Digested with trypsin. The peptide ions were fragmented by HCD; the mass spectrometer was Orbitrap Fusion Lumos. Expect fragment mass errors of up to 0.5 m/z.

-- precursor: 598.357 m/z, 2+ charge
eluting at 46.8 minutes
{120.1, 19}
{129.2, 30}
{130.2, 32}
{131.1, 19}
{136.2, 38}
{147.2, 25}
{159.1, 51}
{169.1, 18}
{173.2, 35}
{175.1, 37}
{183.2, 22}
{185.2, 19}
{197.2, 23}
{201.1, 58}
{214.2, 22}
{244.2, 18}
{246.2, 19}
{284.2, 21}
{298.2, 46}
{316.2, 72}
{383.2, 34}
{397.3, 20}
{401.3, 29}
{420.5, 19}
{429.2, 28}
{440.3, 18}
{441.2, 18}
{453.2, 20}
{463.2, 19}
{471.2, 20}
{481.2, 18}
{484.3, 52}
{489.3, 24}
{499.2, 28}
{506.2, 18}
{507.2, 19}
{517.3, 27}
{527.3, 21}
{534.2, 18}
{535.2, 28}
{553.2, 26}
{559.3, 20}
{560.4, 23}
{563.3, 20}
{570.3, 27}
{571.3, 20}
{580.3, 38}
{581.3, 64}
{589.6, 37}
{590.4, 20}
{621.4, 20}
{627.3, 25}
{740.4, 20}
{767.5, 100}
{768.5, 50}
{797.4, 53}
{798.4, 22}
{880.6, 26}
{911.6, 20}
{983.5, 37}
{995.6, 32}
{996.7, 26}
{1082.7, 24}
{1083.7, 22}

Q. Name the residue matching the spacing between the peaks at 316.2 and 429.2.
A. The separation is 113.0, consistent with leucine or isoleucine (L/I) at residue mass 113.1.

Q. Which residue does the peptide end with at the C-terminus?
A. Residue: lysine (K).

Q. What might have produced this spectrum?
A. LSDIGLLTHVK, confident

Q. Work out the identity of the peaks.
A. y1-H2O+ = 129.2, y1+ = 147.2, a2+ = 173.2, b2-H2O+ = 183.2, b2+ = 201.1, y2+ = 246.2, b3-H2O+ = 298.2, b3+ = 316.2, y3+ = 383.2, a4+ = 401.3, b4+ = 429.2, y4+ = 484.3, b6-H2O+ = 581.3, parent-H2O++ = 589.6, y7+ = 767.5, y7+ iso1 = 768.5, y8+ = 880.6, y9+ = 995.6, y9+ iso1 = 996.7, y10+ = 1082.7

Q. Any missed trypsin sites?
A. None were missed.

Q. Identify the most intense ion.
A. m/z 767.5 is y7+: the last 7 residues (GLLTHVK), charge 1+.

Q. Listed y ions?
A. y1, y2, y3, y4, y7, y8, y9 and y10.

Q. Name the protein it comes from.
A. REH2-associated factor 1 (H2F1, Q585P3), residues 434 to 444.